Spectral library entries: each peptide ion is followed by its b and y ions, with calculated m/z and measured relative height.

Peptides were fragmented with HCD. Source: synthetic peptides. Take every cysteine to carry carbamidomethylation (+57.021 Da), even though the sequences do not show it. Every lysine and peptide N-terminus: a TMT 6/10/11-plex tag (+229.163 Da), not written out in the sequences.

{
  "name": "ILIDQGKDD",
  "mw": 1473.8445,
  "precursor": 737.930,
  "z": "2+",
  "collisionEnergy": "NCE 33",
  "msms": [
  {"mass": 343.254, "rel": 100, "label": "b1"},
  {"mass": 456.338, "rel": 60, "label": "b2"},
  {"mass": 569.422, "rel": 40, "label": "b3"},
  {"mass": 613.897, "rel": 20, "label": "b7++"},
  {"mass": 663.351, "rel": 20, "label": "y4"},
  {"mass": 671.411, "rel": 100, "label": "b8++"},
  {"mass": 684.449, "rel": 100, "label": "b4"},
  {"mass": 791.410, "rel": 80, "label": "y5"},
  {"mass": 906.437, "rel": 40, "label": "y6"},
  {"mass": 1019.521, "rel": 40, "label": "y7"},
  {"mass": 1132.605, "rel": 60, "label": "y8"}
]
}

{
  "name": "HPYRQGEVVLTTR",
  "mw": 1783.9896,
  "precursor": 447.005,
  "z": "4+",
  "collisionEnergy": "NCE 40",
  "msms": [
  {"mass": 175.119, "rel": 37, "label": "y1"},
  {"mass": 184.118, "rel": 5, "label": "b1++"},
  {"mass": 276.167, "rel": 12, "label": "y2"},
  {"mass": 314.176, "rel": 2, "label": "b3++"},
  {"mass": 323.514, "rel": 1, "label": "b6+++"},
  {"mass": 366.528, "rel": 3, "label": "b7+++"},
  {"mass": 367.229, "rel": 37, "label": "b1"},
  {"mass": 377.214, "rel": 47, "label": "y3"},
  {"mass": 392.227, "rel": 7, "label": "b4++"},
  {"mass": 441.246, "rel": 1, "label": "y11+++"},
  {"mass": 456.256, "rel": 3, "label": "b5++"},
  {"mass": 484.767, "rel": 10, "label": "b6++"},
  {"mass": 490.298, "rel": 51, "label": "y4"},
  {"mass": 549.288, "rel": 100, "label": "b7++"},
  {"mass": 589.367, "rel": 14, "label": "y5"},
  {"mass": 598.822, "rel": 12, "label": "b8++"},
  {"mass": 627.345, "rel": 3, "label": "b3"},
  {"mass": 648.357, "rel": 2, "label": "b9++"},
  {"mass": 661.365, "rel": 2, "label": "y11++"},
  {"mass": 688.435, "rel": 2, "label": "y6"},
  {"mass": 709.891, "rel": 2, "label": "y12++"},
  {"mass": 1097.569, "rel": 8, "label": "b7"},
  {"mass": 1196.637, "rel": 1, "label": "b8"}
]
}

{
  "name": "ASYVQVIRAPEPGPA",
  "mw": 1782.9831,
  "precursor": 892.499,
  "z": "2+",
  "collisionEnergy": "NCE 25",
  "msms": [
  {"mass": 187.108, "rel": 23, "label": "y2"},
  {"mass": 244.129, "rel": 5, "label": "y3"},
  {"mass": 301.207, "rel": 41, "label": "b1"},
  {"mass": 341.182, "rel": 64, "label": "y4"},
  {"mass": 388.239, "rel": 17, "label": "b2"},
  {"mass": 551.303, "rel": 21, "label": "b3"},
  {"mass": 567.277, "rel": 14, "label": "y6"},
  {"mass": 573.845, "rel": 8, "label": "b8++"},
  {"mass": 609.364, "rel": 10, "label": "b9++"},
  {"mass": 638.314, "rel": 11, "label": "y7"},
  {"mass": 650.371, "rel": 27, "label": "b4"},
  {"mass": 722.411, "rel": 100, "label": "b11++"},
  {"mass": 770.938, "rel": 7, "label": "b12++"},
  {"mass": 778.430, "rel": 18, "label": "b5"},
  {"mass": 794.416, "rel": 16, "label": "y8"},
  {"mass": 799.449, "rel": 16, "label": "b13++"},
  {"mass": 847.975, "rel": 17, "label": "b14++"},
  {"mass": 877.498, "rel": 23, "label": "b6"},
  {"mass": 907.500, "rel": 16, "label": "y9"},
  {"mass": 990.582, "rel": 8, "label": "b7"},
  {"mass": 1006.568, "rel": 6, "label": "y10"},
  {"mass": 1134.627, "rel": 17, "label": "y11"},
  {"mass": 1146.683, "rel": 7, "label": "b8"},
  {"mass": 1217.720, "rel": 6, "label": "b9"},
  {"mass": 1233.695, "rel": 10, "label": "y12"},
  {"mass": 1443.816, "rel": 12, "label": "b11"},
  {"mass": 1483.790, "rel": 11, "label": "y14"}
]
}

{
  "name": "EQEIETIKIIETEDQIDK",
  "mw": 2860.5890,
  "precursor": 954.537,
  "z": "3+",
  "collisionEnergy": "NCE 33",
  "msms": [
  {"mass": 359.213, "rel": 22, "label": "b1"},
  {"mass": 376.276, "rel": 100, "label": "y1"},
  {"mass": 487.271, "rel": 6, "label": "b2"},
  {"mass": 491.303, "rel": 23, "label": "y2"},
  {"mass": 604.387, "rel": 11, "label": "y3"},
  {"mass": 616.314, "rel": 14, "label": "b3"},
  {"mass": 715.419, "rel": 47, "label": "b8++"},
  {"mass": 729.398, "rel": 10, "label": "b4"},
  {"mass": 732.445, "rel": 35, "label": "y4"},
  {"mass": 771.961, "rel": 52, "label": "b9++"},
  {"mass": 828.503, "rel": 41, "label": "b10++"},
  {"mass": 847.472, "rel": 16, "label": "y5"},
  {"mass": 858.441, "rel": 16, "label": "b5"},
  {"mass": 893.024, "rel": 47, "label": "b11++"},
  {"mass": 895.519, "rel": 14, "label": "y11++"},
  {"mass": 943.548, "rel": 14, "label": "b12++"},
  {"mass": 952.061, "rel": 4, "label": "y12++"},
  {"mass": 959.488, "rel": 5, "label": "b6"},
  {"mass": 976.515, "rel": 8, "label": "y6"},
  {"mass": 1002.585, "rel": 11, "label": "y13++"},
  {"mass": 1008.069, "rel": 15, "label": "b13++"},
  {"mass": 1065.583, "rel": 43, "label": "b14++"},
  {"mass": 1067.106, "rel": 6, "label": "y14++"},
  {"mass": 1072.572, "rel": 6, "label": "b7"},
  {"mass": 1077.562, "rel": 20, "label": "y7"},
  {"mass": 1123.648, "rel": 9, "label": "y15++"},
  {"mass": 1129.612, "rel": 15, "label": "b15++"},
  {"mass": 1186.154, "rel": 5, "label": "b16++"},
  {"mass": 1206.605, "rel": 14, "label": "y8"},
  {"mass": 1243.667, "rel": 34, "label": "b17++"},
  {"mass": 1252.199, "rel": 6, "label": "y17++"},
  {"mass": 1319.689, "rel": 10, "label": "y9"},
  {"mass": 1432.773, "rel": 4, "label": "y10"}
]
}

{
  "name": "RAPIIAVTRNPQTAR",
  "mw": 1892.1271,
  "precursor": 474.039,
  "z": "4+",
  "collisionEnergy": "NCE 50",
  "msms": [
  {"mass": 175.119, "rel": 100, "label": "y1"},
  {"mass": 193.639, "rel": 77, "label": "b1++"},
  {"mass": 229.158, "rel": 7, "label": "b2++"},
  {"mass": 246.156, "rel": 16, "label": "y2"},
  {"mass": 277.684, "rel": 17, "label": "b3++"},
  {"mass": 286.661, "rel": 4, "label": "y5++"},
  {"mass": 334.226, "rel": 35, "label": "b4++"},
  {"mass": 347.204, "rel": 25, "label": "y3"},
  {"mass": 386.271, "rel": 19, "label": "b1"},
  {"mass": 390.768, "rel": 49, "label": "b5++"},
  {"mass": 403.266, "rel": 6, "label": "b9+++"},
  {"mass": 421.733, "rel": 2, "label": "y7++"},
  {"mass": 426.287, "rel": 63, "label": "b6++"},
  {"mass": 441.280, "rel": 41, "label": "b10+++"},
  {"mass": 457.308, "rel": 4, "label": "b2"},
  {"mass": 472.257, "rel": 5, "label": "y8++"},
  {"mass": 475.262, "rel": 17, "label": "y4"},
  {"mass": 475.821, "rel": 15, "label": "b7++"},
  {"mass": 521.791, "rel": 6, "label": "y9++"},
  {"mass": 526.345, "rel": 2, "label": "b8++"},
  {"mass": 557.310, "rel": 11, "label": "y10++"},
  {"mass": 572.315, "rel": 48, "label": "y5"},
  {"mass": 613.852, "rel": 5, "label": "y11++"},
  {"mass": 667.445, "rel": 18, "label": "b4"},
  {"mass": 686.358, "rel": 18, "label": "y6"},
  {"mass": 780.529, "rel": 9, "label": "b5"},
  {"mass": 851.566, "rel": 13, "label": "b6"}
]
}

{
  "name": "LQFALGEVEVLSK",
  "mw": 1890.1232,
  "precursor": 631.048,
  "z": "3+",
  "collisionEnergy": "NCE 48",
  "msms": [
  {"mass": 343.254, "rel": 26, "label": "b1"},
  {"mass": 376.276, "rel": 53, "label": "y1"},
  {"mass": 463.308, "rel": 100, "label": "y2"},
  {"mass": 471.313, "rel": 63, "label": "b2"},
  {"mass": 576.392, "rel": 51, "label": "y3"},
  {"mass": 618.381, "rel": 76, "label": "b3"},
  {"mass": 675.460, "rel": 13, "label": "y4"},
  {"mass": 689.418, "rel": 94, "label": "b4"},
  {"mass": 802.502, "rel": 32, "label": "b5"},
  {"mass": 804.503, "rel": 9, "label": "y5"},
  {"mass": 859.524, "rel": 42, "label": "b6"},
  {"mass": 988.567, "rel": 48, "label": "b7"},
  {"mass": 1087.635, "rel": 5, "label": "b8"},
  {"mass": 1216.677, "rel": 5, "label": "b9"}
]
}

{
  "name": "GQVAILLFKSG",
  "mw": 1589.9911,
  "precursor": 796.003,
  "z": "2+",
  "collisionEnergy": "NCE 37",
  "msms": [
  {"mass": 287.192, "rel": 21, "label": "b1"},
  {"mass": 415.250, "rel": 59, "label": "b2"},
  {"mass": 514.319, "rel": 56, "label": "b3"},
  {"mass": 520.329, "rel": 34, "label": "y3"},
  {"mass": 585.356, "rel": 100, "label": "b4"},
  {"mass": 667.398, "rel": 55, "label": "y4"},
  {"mass": 698.440, "rel": 97, "label": "b5"},
  {"mass": 714.971, "rel": 45, "label": "b9++"},
  {"mass": 758.487, "rel": 10, "label": "b10++"},
  {"mass": 780.482, "rel": 54, "label": "y5"},
  {"mass": 811.524, "rel": 96, "label": "b6"},
  {"mass": 893.566, "rel": 63, "label": "y6"},
  {"mass": 924.608, "rel": 69, "label": "b7"},
  {"mass": 1006.650, "rel": 33, "label": "y7"},
  {"mass": 1071.676, "rel": 26, "label": "b8"},
  {"mass": 1077.687, "rel": 44, "label": "y8"},
  {"mass": 1176.755, "rel": 19, "label": "y9"},
  {"mass": 1304.814, "rel": 7, "label": "y10"}
]
}

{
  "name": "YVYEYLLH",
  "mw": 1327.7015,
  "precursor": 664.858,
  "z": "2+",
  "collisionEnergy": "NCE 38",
  "msms": [
  {"mass": 156.077, "rel": 100, "label": "y1"},
  {"mass": 269.161, "rel": 18, "label": "y2"},
  {"mass": 382.245, "rel": 2, "label": "y3"},
  {"mass": 393.234, "rel": 15, "label": "b1"},
  {"mass": 492.302, "rel": 20, "label": "b2"},
  {"mass": 655.365, "rel": 15, "label": "b3"},
  {"mass": 784.408, "rel": 61, "label": "b4"},
  {"mass": 947.471, "rel": 43, "label": "b5"},
  {"mass": 1060.555, "rel": 17, "label": "b6"},
  {"mass": 1173.639, "rel": 2, "label": "b7"}
]
}

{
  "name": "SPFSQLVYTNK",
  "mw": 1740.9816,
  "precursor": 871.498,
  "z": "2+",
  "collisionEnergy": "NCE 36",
  "msms": [
  {"mass": 317.202, "rel": 99, "label": "b1"},
  {"mass": 376.276, "rel": 91, "label": "y1"},
  {"mass": 490.319, "rel": 28, "label": "y2"},
  {"mass": 561.323, "rel": 23, "label": "b3"},
  {"mass": 591.366, "rel": 59, "label": "y3"},
  {"mass": 648.355, "rel": 21, "label": "b4"},
  {"mass": 754.430, "rel": 100, "label": "y4"},
  {"mass": 776.414, "rel": 55, "label": "b5"},
  {"mass": 853.498, "rel": 58, "label": "y5"},
  {"mass": 889.498, "rel": 74, "label": "b6"},
  {"mass": 966.582, "rel": 26, "label": "y6"},
  {"mass": 988.567, "rel": 51, "label": "b7"},
  {"mass": 1094.641, "rel": 23, "label": "y7"},
  {"mass": 1151.630, "rel": 23, "label": "b8"},
  {"mass": 1181.673, "rel": 28, "label": "y8"},
  {"mass": 1252.677, "rel": 11, "label": "b9"},
  {"mass": 1328.741, "rel": 11, "label": "y9"},
  {"mass": 1366.720, "rel": 19, "label": "b10"},
  {"mass": 1425.794, "rel": 36, "label": "y10"}
]
}

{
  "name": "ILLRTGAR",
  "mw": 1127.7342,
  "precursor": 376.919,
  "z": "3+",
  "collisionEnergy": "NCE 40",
  "msms": [
  {"mass": 175.119, "rel": 77, "label": "y1"},
  {"mass": 246.156, "rel": 7, "label": "y2"},
  {"mass": 280.667, "rel": 3, "label": "y5++"},
  {"mass": 303.178, "rel": 32, "label": "y3"},
  {"mass": 337.209, "rel": 4, "label": "y6++"},
  {"mass": 343.254, "rel": 100, "label": "b1"},
  {"mass": 363.265, "rel": 6, "label": "b4++"},
  {"mass": 393.751, "rel": 14, "label": "y7++"},
  {"mass": 404.225, "rel": 44, "label": "y4"},
  {"mass": 413.789, "rel": 2, "label": "b5++"},
  {"mass": 442.300, "rel": 6, "label": "b6++"},
  {"mass": 456.338, "rel": 66, "label": "b2"},
  {"mass": 569.422, "rel": 10, "label": "b3"}
]
}

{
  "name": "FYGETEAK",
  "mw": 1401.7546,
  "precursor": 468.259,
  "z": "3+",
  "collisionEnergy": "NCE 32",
  "msms": [
  {"mass": 224.160, "rel": 2, "label": "y2++"},
  {"mass": 339.205, "rel": 2, "label": "y4++"},
  {"mass": 376.276, "rel": 58, "label": "y1"},
  {"mass": 447.313, "rel": 100, "label": "y2"},
  {"mass": 540.302, "rel": 59, "label": "b2"},
  {"mass": 576.355, "rel": 44, "label": "y3"},
  {"mass": 597.323, "rel": 26, "label": "b3"},
  {"mass": 677.403, "rel": 46, "label": "y4"},
  {"mass": 726.366, "rel": 24, "label": "b4"},
  {"mass": 827.414, "rel": 3, "label": "b5"},
  {"mass": 863.467, "rel": 4, "label": "y6"}
]
}

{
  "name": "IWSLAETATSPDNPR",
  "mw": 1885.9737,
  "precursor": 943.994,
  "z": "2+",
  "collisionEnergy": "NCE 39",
  "msms": [
  {"mass": 175.119, "rel": 35, "label": "y1"},
  {"mass": 272.172, "rel": 37, "label": "y2"},
  {"mass": 343.254, "rel": 89, "label": "b1"},
  {"mass": 386.215, "rel": 100, "label": "y3"},
  {"mass": 529.334, "rel": 29, "label": "b2"},
  {"mass": 616.366, "rel": 35, "label": "b3"},
  {"mass": 685.326, "rel": 6, "label": "y6"},
  {"mass": 729.450, "rel": 27, "label": "b4"},
  {"mass": 786.374, "rel": 7, "label": "y7"},
  {"mass": 800.487, "rel": 18, "label": "b5"},
  {"mass": 857.411, "rel": 9, "label": "y8"},
  {"mass": 929.529, "rel": 25, "label": "b6"},
  {"mass": 958.459, "rel": 21, "label": "y9"},
  {"mass": 1030.577, "rel": 12, "label": "b7"},
  {"mass": 1087.501, "rel": 14, "label": "y10"},
  {"mass": 1158.539, "rel": 22, "label": "y11"},
  {"mass": 1358.655, "rel": 23, "label": "y13"},
  {"mass": 1501.774, "rel": 8, "label": "b12"},
  {"mass": 1544.734, "rel": 27, "label": "y14"}
]
}